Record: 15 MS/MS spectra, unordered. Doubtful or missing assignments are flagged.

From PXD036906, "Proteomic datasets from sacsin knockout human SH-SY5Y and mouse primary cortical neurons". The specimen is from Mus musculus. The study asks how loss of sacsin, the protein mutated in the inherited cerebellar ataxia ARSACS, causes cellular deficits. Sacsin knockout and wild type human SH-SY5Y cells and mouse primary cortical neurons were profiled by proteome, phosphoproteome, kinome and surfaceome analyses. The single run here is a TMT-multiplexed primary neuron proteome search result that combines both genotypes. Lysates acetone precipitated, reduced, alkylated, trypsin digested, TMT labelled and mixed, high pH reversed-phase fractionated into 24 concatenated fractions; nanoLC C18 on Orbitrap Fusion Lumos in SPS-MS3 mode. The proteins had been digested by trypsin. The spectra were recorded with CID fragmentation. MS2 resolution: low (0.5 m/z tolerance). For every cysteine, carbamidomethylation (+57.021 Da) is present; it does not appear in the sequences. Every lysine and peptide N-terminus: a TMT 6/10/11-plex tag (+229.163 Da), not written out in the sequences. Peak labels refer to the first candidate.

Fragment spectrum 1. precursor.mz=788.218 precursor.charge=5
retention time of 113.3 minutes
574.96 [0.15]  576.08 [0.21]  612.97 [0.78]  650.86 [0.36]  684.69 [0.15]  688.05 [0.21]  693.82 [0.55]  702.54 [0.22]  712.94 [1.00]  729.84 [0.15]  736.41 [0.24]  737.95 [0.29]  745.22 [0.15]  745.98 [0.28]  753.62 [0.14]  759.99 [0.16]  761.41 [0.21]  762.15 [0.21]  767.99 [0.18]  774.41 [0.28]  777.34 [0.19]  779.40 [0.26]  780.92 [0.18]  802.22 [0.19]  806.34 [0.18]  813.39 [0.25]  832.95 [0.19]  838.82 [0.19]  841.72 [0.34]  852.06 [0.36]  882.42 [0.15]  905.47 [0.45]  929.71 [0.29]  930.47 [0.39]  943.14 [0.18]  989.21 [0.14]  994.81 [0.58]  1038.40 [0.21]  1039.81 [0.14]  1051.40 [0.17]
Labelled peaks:
882.42 y(8)
702.54 y(13)²⁺
852.06 y(16)²⁺
930.47 y(18)²⁺
994.81 y(19)²⁺
1051.40 y(20)²⁺
905.47 y(25)³⁺
802.22 b(5)
612.97 b(9)²⁺
712.94 b(11)²⁺ or b(17)³⁺
Putative peptide: NETLDATHLAEFHQIEGVIADHGLTLGHLMGVLR (90%)

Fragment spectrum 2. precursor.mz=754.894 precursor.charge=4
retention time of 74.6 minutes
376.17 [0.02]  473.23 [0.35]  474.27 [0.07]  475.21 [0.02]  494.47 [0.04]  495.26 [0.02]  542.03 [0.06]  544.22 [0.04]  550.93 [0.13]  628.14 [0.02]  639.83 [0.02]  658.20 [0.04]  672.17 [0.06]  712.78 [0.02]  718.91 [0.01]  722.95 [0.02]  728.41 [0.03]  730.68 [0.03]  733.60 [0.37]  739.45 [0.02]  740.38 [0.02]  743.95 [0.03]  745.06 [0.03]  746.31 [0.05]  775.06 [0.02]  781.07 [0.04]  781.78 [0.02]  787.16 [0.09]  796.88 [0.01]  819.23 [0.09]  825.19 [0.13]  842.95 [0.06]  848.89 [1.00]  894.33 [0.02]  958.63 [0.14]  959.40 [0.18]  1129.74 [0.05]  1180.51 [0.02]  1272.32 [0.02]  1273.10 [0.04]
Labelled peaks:
376.17 y(1)
473.23 y(2)
544.22 y(3)
658.20 y(4)
550.93 y(8)²⁺
894.33 b(15)²⁺
959.40 b(16)²⁺
1129.74 b(19)²⁺
787.16 b(20)³⁺
825.19 b(21)³⁺
848.89 b(22)³⁺
819.23 b(21)-H2O³⁺
474.27 y(2) 13C
Putative peptide: NSVHGDGDQLVIHGEEPPFTNAPK (90%)

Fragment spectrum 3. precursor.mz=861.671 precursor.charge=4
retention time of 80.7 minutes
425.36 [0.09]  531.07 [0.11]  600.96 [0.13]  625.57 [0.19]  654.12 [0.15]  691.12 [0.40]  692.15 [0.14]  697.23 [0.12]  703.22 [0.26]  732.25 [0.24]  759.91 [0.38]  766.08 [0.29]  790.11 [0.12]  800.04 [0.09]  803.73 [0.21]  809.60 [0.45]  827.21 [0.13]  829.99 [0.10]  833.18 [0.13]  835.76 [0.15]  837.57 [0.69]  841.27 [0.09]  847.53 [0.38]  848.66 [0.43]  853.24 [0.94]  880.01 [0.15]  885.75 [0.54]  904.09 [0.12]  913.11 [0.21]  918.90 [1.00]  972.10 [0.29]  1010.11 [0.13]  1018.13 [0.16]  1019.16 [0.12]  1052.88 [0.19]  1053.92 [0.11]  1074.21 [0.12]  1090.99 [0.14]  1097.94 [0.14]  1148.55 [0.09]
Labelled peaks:
531.07 y(4)
691.12 y(5)
425.36 b(3)²⁺
654.12 b(13)³⁺
703.22 b(14)³⁺
732.25 b(15)³⁺
1148.55 b(16)²⁺
766.08 b(16)³⁺
809.60 b(17)³⁺
847.53 b(18)³⁺
885.75 b(19)³⁺
918.90 b(20)³⁺
1010.11 b(22)³⁺
1097.94 y(19)²⁺ or b(15)²⁺
692.15 y(5) 13C
Putative peptide: KFDERDNPLGQNSFSTMNNVCNQNR (99%)

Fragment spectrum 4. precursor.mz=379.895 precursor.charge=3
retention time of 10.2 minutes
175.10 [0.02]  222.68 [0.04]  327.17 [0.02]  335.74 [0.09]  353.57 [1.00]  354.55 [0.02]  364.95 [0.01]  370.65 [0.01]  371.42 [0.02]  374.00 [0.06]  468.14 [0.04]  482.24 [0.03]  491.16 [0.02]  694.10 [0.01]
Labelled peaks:
175.10 y(1)
222.68 y(3)²⁺
335.74 y(5)²⁺
468.14 b(2)
482.24 b(6)²⁺
374.00 prec-H2O³⁺
Putative peptide: THPEIRR (98%)

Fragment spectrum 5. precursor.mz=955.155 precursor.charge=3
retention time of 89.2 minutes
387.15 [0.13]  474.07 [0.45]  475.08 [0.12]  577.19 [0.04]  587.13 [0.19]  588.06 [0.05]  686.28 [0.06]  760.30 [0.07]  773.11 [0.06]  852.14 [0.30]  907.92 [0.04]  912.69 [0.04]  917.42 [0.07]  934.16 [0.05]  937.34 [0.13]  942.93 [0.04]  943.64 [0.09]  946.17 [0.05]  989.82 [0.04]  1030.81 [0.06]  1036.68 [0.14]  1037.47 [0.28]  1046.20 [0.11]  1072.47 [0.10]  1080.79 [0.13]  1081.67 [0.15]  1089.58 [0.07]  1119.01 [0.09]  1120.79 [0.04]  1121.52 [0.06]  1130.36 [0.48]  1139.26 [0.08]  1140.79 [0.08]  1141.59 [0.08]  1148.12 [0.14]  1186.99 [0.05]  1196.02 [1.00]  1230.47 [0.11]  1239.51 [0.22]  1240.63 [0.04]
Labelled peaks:
387.15 y(3)
474.07 y(4)
587.13 y(5)
686.28 y(6)
773.11 y(7)
760.30 b(5)
852.14 b(14)²⁺
917.42 b(15)²⁺
946.17 b(16)²⁺
1046.20 b(18)²⁺
1089.58 b(19)²⁺
1139.26 b(20)²⁺
1196.02 b(21)²⁺
1239.51 b(22)²⁺
1130.36 b(20)-H2O²⁺
937.34 b(16)-H2O²⁺ or b(16)-NH3²⁺
1037.47 b(18)-H2O²⁺ or b(18)-NH3²⁺
1230.47 b(22)-H2O²⁺ or b(22)-NH3²⁺
475.08 y(4) 13C
588.06 y(5) 13C
Putative peptide: ITTQSPLNQSSMNAMGSLSVLSPDR (90%)

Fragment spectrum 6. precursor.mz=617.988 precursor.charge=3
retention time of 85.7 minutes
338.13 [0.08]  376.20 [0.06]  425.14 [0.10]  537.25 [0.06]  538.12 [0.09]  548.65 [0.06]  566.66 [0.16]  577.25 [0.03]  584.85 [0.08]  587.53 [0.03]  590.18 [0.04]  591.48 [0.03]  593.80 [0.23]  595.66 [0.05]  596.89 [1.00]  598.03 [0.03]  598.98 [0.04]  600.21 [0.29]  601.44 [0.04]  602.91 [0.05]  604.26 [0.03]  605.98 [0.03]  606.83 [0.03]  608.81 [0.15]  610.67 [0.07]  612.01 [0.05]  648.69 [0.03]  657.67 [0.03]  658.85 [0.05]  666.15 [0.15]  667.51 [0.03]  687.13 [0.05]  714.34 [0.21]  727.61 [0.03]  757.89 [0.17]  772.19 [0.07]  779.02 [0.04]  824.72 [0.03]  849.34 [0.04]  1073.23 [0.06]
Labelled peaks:
338.13 y(2)
425.14 y(3)
538.12 y(4)
666.15 y(5)
1073.23 b(7)
537.25 b(7)²⁺
593.80 b(8)²⁺
657.67 b(9)²⁺
714.34 b(10)²⁺
757.89 b(11)²⁺
584.85 b(8)-H2O²⁺
648.69 b(9)-H2O²⁺
612.01 prec-H2O³⁺
Putative peptide: LTYYDGMIQLSYR (90%)

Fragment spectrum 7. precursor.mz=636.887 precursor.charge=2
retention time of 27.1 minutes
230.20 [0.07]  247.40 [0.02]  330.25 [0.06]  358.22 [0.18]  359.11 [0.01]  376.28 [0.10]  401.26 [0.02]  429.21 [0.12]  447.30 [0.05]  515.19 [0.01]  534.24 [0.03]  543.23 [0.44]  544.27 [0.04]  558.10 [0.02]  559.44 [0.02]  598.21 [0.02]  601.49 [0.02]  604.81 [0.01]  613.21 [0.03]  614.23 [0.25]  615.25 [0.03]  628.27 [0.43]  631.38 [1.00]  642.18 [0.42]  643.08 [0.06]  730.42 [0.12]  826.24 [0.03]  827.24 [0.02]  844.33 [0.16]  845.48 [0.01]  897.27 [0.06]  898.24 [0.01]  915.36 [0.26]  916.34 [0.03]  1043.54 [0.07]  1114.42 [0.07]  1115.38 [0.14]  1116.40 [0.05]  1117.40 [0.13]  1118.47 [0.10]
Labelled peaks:
376.28 y(1)
447.30 y(2)
534.24 y(3)
631.38 y(4)
730.42 y(5)
844.33 y(6)
915.36 y(7)
358.22 b(1)
429.21 b(2)
543.23 b(3)
642.18 b(4)
613.21 y(4)-H2O
330.25 a(1)
401.26 a(2)
614.23 y(4)-NH3 or a(4)
544.27 b(3) 13C
643.08 b(4) 13C
845.48 y(6) 13C
916.34 y(7) 13C
Putative peptide: QANVPSAK (99%)

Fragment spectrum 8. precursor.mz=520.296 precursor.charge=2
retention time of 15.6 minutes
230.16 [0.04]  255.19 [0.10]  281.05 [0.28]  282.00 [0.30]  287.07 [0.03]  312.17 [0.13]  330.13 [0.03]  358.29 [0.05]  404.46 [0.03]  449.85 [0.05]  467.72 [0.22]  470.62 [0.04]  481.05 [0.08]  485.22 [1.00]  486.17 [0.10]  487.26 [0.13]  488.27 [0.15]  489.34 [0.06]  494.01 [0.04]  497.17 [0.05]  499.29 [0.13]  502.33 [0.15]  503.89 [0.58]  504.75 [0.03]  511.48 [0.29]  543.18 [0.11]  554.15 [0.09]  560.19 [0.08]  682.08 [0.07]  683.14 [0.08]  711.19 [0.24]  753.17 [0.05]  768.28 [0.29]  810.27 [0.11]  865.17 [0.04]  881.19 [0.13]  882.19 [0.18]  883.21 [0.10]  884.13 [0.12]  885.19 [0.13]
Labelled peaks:
497.17 y(5)
554.15 y(6)
753.17 y(8)
287.07 b(1)
358.29 b(2)
486.17 b(3)
543.18 b(4)
711.19 b(6)
768.28 b(7)
330.13 a(2)
511.48 prec-H2O²⁺
Putative peptide: GAQGPAGPR (99%)

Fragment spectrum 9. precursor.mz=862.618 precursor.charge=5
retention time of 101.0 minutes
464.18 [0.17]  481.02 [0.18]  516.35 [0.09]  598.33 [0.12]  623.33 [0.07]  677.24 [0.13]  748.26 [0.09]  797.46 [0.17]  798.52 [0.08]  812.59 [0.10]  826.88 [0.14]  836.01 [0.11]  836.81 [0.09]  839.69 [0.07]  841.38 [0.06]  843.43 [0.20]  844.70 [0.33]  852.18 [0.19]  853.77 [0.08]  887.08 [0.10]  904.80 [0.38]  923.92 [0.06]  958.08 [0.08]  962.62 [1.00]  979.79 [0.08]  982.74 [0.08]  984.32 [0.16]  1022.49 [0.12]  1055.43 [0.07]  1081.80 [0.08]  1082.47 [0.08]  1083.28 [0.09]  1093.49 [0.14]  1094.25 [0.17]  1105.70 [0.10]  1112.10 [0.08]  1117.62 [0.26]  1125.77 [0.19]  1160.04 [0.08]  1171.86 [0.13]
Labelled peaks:
464.18 y(4)
677.24 y(6)
748.26 y(7)
1055.43 y(25)³⁺
1171.86 y(28)³⁺
598.33 b(4)
797.46 b(6)
623.33 b(10)²⁺
798.52 b(6) 13C
Putative peptide: AALLAQYADVTDEEDEADKKDDAGAS[Phospho]TANVSSDR (40%); else AALLAQYADVTDEEDEADKKDDAGAST[Phospho]ANVSSDR (20%); else AALLAQYADVT[Phospho]DEEDEADKKDDAGASTANVSSDR (20%); else AALLAQY[Phospho]ADVTDEEDEADKKDDAGASTANVSSDR (5%); else another sequence or form (15%)
Localization is not certain.

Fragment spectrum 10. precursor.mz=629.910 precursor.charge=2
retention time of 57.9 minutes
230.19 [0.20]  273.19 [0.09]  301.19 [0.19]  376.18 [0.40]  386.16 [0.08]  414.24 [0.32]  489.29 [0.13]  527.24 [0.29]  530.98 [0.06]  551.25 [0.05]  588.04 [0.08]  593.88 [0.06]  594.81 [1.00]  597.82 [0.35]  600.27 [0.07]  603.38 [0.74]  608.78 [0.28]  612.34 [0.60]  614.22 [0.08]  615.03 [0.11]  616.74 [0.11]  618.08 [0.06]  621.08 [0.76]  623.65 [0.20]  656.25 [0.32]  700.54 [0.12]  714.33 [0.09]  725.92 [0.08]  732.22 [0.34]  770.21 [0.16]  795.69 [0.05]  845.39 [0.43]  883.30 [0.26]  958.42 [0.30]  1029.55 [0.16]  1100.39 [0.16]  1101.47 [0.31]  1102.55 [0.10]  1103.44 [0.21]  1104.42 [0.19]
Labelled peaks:
376.18 y(1)
489.29 y(2)
603.38 y(3)
732.22 y(4)
845.39 y(5)
958.42 y(6)
301.19 b(1)
414.24 b(2)
527.24 b(3)
656.25 b(4)
770.21 b(5)
883.30 b(6)
714.33 y(4)-H2O
273.19 a(1)
386.16 a(2)
621.08 prec-H2O²⁺
Putative peptide: ALLENIK (85%); else AILENIK (15%)
Mass alone cannot separate the I and L versions.

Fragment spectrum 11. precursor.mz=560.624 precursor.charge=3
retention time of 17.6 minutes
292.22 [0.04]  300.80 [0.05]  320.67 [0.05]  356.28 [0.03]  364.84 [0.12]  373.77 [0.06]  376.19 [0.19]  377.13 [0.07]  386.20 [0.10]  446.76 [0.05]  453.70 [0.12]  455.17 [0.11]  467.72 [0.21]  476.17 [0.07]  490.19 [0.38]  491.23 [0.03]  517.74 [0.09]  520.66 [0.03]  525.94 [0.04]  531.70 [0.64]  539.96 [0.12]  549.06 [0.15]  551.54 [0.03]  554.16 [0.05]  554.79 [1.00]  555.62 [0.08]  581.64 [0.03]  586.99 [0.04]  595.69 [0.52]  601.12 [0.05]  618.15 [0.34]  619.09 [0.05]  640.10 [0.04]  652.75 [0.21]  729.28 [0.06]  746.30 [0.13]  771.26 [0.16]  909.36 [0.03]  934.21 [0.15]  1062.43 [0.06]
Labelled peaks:
376.19 y(1)
490.19 y(2)
618.15 y(3)
746.30 y(4)
373.77 y(4)²⁺
909.36 y(5)
455.17 y(5)²⁺
520.66 y(6)²⁺
640.10 b(4)
320.67 b(4)²⁺
771.26 b(5)
386.20 b(5)²⁺
934.21 b(6)
467.72 b(6)²⁺
1062.43 b(7)
531.70 b(7)²⁺
595.69 b(8)²⁺
652.75 b(9)²⁺
729.28 y(4)-NH3
554.79 prec-H2O³⁺
491.23 y(2) 13C
619.09 y(3) 13C
Putative peptide: GHESMYQQNK (99%)

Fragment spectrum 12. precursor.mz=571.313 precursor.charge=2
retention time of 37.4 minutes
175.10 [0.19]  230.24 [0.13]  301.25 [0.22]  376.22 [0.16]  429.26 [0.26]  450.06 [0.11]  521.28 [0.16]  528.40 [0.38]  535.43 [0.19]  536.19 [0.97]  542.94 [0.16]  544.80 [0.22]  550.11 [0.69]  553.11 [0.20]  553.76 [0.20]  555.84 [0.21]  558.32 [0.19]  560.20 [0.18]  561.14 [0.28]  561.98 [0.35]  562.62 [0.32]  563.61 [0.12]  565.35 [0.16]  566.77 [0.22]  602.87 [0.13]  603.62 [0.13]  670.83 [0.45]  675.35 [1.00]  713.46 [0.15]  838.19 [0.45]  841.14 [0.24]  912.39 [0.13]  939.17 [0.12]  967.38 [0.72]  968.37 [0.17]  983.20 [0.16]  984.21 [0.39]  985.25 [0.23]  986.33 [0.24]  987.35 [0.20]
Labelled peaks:
175.10 y(1)
713.46 y(5)
841.14 y(6)
301.25 b(1)
429.26 b(2)
528.40 b(3)
675.35 b(4)
838.19 b(5)
967.38 b(6)
561.98 prec-H2O²⁺
968.37 b(6) 13C
Putative peptide: AQVFYER (99%)

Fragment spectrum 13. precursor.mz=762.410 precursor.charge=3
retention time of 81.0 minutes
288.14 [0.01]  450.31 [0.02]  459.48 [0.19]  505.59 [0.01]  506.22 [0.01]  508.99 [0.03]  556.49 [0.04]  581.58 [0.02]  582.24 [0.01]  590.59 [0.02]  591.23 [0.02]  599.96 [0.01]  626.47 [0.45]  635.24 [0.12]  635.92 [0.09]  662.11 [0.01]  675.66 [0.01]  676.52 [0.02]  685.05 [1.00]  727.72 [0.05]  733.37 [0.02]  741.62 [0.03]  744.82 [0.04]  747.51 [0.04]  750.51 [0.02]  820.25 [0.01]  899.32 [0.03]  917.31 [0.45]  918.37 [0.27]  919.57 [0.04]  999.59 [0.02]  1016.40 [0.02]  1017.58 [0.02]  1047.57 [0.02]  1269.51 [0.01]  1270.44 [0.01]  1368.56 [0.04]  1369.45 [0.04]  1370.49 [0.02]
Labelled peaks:
917.31 y(8)
459.48 y(8)²⁺
1016.40 y(9)
508.99 y(9)²⁺
1269.51 b(9)
635.24 b(9)²⁺
1368.56 b(10)
685.05 b(10)²⁺
899.32 y(8)-H2O
626.47 b(9)-H2O²⁺
918.37 y(8) 13C
1369.45 b(10) 13C
Putative peptide: LYVQNYTSAVPGTCLTIR (90%)

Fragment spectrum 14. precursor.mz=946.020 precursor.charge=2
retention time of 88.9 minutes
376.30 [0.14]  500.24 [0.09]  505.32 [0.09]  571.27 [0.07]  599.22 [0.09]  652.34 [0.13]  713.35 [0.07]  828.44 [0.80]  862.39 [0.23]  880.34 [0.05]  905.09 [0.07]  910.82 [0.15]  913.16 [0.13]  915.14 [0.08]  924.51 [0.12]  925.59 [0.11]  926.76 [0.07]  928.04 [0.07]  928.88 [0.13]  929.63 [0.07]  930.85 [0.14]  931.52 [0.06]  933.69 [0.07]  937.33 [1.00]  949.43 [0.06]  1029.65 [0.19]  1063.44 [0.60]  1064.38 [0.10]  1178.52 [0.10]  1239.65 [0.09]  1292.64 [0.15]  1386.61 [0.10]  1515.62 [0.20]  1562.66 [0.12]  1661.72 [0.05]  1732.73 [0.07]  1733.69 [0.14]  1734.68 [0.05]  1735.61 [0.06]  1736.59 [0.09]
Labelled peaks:
376.30 y(1)
505.32 y(2)
652.34 y(3)
862.39 y(5)
949.43 y(6)
1063.44 y(7)
1178.52 y(8)
1292.64 y(9)
1562.66 y(12)
500.24 b(3)
599.22 b(4)
713.35 b(5)
828.44 b(6)
1029.65 b(8)
1239.65 b(10)
1386.61 b(11)
1515.62 b(12)
931.52 y(6)-H2O
924.51 b(7)-H2O
571.27 a(4)
937.33 prec-H2O²⁺
1064.38 y(7) 13C
Putative peptide: VGNVNDNSPLFEK (99%)

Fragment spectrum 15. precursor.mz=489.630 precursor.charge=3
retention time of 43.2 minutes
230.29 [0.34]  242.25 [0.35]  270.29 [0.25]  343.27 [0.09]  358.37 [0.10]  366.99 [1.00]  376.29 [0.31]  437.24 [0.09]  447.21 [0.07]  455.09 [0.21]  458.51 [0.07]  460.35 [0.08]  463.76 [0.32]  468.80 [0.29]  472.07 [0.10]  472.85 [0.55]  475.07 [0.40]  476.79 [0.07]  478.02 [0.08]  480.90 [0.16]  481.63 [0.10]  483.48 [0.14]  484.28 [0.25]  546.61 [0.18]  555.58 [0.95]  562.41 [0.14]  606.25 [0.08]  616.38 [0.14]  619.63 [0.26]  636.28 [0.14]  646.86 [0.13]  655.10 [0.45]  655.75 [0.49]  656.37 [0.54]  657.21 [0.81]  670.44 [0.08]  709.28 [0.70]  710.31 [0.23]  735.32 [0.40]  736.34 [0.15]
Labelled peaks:
376.29 y(1)
366.99 y(4)²⁺
480.90 y(6)²⁺
562.41 y(7)²⁺
606.25 b(3)
735.32 b(4)
546.61 b(7)²⁺
616.38 y(3)-NH3
736.34 b(4) 13C
Putative peptide: NYVEVTRK (98%)